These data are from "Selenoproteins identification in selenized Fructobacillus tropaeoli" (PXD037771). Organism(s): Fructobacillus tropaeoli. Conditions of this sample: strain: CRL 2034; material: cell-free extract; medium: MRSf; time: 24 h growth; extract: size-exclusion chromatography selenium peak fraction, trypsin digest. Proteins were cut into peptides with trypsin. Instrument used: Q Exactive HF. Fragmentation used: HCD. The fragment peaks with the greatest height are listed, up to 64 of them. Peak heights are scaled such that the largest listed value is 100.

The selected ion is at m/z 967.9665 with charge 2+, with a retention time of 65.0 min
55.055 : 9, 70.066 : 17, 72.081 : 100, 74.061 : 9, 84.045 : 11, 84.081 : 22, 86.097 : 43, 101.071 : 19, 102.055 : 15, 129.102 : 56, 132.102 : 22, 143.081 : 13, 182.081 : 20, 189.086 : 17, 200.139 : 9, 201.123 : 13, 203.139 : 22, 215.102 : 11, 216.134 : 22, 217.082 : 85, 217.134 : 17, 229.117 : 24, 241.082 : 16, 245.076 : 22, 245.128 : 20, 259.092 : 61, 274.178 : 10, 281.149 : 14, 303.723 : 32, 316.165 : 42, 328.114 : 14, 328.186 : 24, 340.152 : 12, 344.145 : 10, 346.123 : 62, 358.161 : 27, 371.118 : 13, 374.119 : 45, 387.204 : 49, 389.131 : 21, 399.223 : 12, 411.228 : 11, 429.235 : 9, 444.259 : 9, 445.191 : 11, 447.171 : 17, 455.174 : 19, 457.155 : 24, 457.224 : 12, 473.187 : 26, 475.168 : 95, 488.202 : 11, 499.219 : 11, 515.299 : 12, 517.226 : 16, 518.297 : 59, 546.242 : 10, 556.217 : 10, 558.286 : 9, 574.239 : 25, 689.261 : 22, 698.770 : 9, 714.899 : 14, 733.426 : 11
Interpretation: TDEEVDLVADDSKPFAAL
Confidence in the match: 99%
Modifications: none
Formula: C84H131N19O33
Calculated mass: 1933.9157 Da
Intensity explained: 80%
Cleavages seen: 10 of 17
Protein match: Elongation factor G (fusA, A0A3F3HA15)
Position in protein: 304-321
Precursor neutral mass: 1933.918 Da
Cleavage: one end was not made by the enzyme
Order not fixed by the main ion series: T1-D2, L7-D11, S12-K13, P14-F15
Marked peaks:
P immonium 70.066
V immonium 72.081
a1 74.061
E-18 immonium 84.045
K-17 immonium 84.081
L/I immonium 86.097
E immonium 102.055
y1 132.102
AA internal 143.081
a2 189.086
EV-28 internal 201.123
y2 203.139
VD internal 215.102
SK internal 216.134
b2 217.082
PF-28 internal 217.134
EV internal 229.117
EE-18 internal 241.082
DE internal 245.076
PF internal 245.128
EE internal 259.092
y3 274.178
PFA internal 316.165
b3-18 328.114
VDL internal 328.186
EEV-18 internal 340.152
EVD internal 344.145
b3 346.123
EEV internal 358.161
DEE internal 374.119
PFAA internal 387.204
ADDS internal 389.131
DLVA internal 399.223
KPFA internal 444.259
a4 447.171
b4-18 457.155
DEEV internal 473.187
b4 475.168
y5 518.297
a5 546.242
b5-18 556.217
y11-18^2 558.286
b5 574.239
b6 689.261
y7 733.426